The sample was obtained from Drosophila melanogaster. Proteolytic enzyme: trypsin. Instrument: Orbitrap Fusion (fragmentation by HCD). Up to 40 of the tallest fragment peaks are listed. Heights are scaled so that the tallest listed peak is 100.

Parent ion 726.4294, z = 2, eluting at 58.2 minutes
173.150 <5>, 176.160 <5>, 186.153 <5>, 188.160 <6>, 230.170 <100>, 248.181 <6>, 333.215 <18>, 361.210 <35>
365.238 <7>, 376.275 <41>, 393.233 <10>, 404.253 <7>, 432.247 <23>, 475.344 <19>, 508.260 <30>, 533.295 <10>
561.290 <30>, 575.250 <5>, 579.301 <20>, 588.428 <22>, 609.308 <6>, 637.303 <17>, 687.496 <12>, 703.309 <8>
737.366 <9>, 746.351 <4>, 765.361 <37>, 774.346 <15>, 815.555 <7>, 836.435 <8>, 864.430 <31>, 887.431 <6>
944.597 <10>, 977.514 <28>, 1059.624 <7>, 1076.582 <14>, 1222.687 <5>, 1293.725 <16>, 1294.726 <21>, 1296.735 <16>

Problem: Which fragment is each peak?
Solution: intact tag 230.17; y1 376.28; b4 765.36; b5 864.43; b2 508.26; b6 977.51; y3 588.43; y2 475.34; b3 637.30; b7 1076.58; y4 687.50; b1 393.23; y6 944.60; a4 737.37; a5 836.44; y5 815.56; y7 1059.62; a1 365.24; a3 609.31

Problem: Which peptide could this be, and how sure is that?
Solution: (tmt)-YDEQVLVK(tmt) (confident, 99%)

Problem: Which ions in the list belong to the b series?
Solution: b1, b2, b3, b4, b5, b6 and b7.

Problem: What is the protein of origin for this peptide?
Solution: Uncharacterized protein, isoform H (CG17926, M9NFP8), residues 443 to 450; the same sequence is also encoded elsewhere (other genes: 2).

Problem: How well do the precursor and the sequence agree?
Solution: We calculate m/z 726.4291, so the error is +0.4 ppm.

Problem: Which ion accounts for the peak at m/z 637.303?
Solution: m/z: 637.303 | Ion: b3 | Description: the first 3 residues (YDE), charge 1+